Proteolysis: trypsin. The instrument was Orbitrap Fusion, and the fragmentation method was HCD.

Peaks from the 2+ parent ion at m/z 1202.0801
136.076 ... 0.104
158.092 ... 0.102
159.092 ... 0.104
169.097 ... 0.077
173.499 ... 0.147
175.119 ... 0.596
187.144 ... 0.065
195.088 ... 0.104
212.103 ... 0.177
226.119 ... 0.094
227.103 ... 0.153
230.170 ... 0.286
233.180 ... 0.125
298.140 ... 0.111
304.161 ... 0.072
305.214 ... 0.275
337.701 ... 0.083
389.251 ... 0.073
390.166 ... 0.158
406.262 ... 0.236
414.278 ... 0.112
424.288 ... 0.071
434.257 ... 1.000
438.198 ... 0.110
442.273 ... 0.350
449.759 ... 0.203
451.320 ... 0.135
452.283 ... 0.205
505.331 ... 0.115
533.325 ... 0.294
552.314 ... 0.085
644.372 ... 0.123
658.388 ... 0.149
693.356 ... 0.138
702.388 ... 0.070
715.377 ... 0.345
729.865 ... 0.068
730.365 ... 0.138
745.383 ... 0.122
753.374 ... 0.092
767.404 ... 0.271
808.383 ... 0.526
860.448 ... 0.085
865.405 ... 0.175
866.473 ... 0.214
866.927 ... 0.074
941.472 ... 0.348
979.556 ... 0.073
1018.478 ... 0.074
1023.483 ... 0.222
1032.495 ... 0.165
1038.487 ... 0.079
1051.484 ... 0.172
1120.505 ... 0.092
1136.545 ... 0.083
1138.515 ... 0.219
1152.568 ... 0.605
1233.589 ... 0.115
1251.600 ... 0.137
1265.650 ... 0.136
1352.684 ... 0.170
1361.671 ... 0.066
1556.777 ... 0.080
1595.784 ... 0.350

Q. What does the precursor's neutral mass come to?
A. By the relation M = (m/z − 1.00728) × 2, M is 2402.146 Da.

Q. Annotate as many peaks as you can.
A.
Imm-Y	136.076
y1-NH3	158.092
Imm-W	159.092
y1	175.119
internal PN	212.103
internal PE	227.103
cleaved tag	305.214
y3	389.251
internal PEY	390.166
a1	406.262
b1	434.257
internal PNPE	438.198
a2	505.331
b2	533.325
y4	552.314
b3	693.356
y5	715.377
b4	808.383
b5	865.405
y7	941.472
a6	1023.483
y8-NH3	1038.487
b6	1051.484
b7-H2O	1120.505
b7	1138.515
y9	1152.568
b8-H2O	1233.589
b8	1251.600
y10	1265.650
y11	1352.684
y13	1595.784

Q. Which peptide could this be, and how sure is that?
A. (tmtpro)-EVC(cam)DGWSLPNPEYYTLR, 99%

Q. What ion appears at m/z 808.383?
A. m/z 808.383, ion b4, the first 4 residues (EVCD), charge 1+.